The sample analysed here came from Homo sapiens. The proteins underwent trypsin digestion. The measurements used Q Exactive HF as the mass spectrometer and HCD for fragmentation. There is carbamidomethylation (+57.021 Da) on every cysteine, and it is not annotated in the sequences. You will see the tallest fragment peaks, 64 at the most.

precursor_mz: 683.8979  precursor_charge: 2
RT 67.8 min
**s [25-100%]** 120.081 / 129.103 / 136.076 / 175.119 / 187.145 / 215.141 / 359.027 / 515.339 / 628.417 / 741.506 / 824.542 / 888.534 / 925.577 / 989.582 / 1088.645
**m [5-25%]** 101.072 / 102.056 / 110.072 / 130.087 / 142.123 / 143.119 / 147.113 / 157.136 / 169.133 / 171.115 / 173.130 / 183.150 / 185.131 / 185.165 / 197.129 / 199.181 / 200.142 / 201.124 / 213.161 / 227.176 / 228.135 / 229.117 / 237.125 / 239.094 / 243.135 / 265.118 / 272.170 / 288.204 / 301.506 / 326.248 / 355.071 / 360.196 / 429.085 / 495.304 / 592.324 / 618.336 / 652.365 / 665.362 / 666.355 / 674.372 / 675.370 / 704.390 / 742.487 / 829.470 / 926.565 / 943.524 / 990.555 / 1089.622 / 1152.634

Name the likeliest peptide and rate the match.
LTYTM[Oxidation]ILNLLR (confidence 99%)

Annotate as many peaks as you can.
imm. Y 136.076, y1 175.119, a2 187.145, b2-18 197.129, b2 215.141, y2 288.204, b3-18 360.196, y8^2 495.304, y4 515.339, y10-18^2 618.336, y5 628.417, p-17^2 675.370, y6 741.506, y7-64 824.542, y7 888.534, y8 989.582, y9-64 1088.645, y9 1152.634

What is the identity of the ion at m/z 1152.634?
For m/z 1152.634, the assignment is y9: the last 9 residues (YTMILNLLR), charge 1+.

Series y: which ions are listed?
y1, y2, y4, y5, y6, y7, y8 and y9.